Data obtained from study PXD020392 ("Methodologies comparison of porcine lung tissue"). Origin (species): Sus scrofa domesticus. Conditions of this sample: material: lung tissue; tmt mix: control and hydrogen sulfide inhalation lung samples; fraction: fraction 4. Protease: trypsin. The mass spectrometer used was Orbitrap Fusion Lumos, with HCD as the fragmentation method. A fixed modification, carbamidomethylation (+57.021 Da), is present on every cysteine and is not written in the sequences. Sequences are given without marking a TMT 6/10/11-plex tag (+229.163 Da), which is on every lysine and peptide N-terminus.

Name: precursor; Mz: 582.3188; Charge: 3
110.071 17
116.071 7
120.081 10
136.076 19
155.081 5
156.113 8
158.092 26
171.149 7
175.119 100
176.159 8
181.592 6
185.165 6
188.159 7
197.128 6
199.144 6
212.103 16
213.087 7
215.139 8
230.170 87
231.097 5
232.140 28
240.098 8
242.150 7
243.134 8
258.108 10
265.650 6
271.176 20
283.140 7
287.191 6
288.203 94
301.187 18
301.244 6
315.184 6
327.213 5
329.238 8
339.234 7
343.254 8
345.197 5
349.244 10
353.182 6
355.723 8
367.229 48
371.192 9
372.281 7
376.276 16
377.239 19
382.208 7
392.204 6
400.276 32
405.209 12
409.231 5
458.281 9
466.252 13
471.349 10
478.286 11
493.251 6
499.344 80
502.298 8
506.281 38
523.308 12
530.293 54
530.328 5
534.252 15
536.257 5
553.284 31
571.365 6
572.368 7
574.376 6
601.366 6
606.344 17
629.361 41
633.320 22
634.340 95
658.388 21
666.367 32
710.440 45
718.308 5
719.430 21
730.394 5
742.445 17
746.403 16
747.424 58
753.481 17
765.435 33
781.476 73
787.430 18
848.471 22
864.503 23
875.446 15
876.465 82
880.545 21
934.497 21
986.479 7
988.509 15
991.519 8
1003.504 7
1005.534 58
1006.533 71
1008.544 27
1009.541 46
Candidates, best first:
#1 HYVLQELVETER | 0.99
Molecular formula: C75[13C]4H126N19[15N]O24
Backbone bonds with an ion: 10 of 11
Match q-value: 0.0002
Neutral mass: 1743.935 Da
Order not fixed by the main ion series: T10-E11
Matched peaks: 110.071 = H immonium, 136.076 = Y immonium, 158.092 = y_1-NH3, 175.119 = y_1, 230.170 = whole tag, 265.650 = b_2²⁺, 315.184 = b_3²⁺, 339.234 = a_1, 353.182 = int(LQE-H2O), 367.229 = b_1, 371.192 = int(LQE), 405.209 = y_3, 493.251 = y_8-H2O²⁺, 502.298 = a_2, 530.293 = b_2, 534.252 = y_4, 601.366 = a_3, 629.361 = b_3, 633.320 = y_5, 742.445 = b_4, 746.403 = y_6, 875.446 = y_7, 986.479 = y_8-NH3, 1003.504 = y_8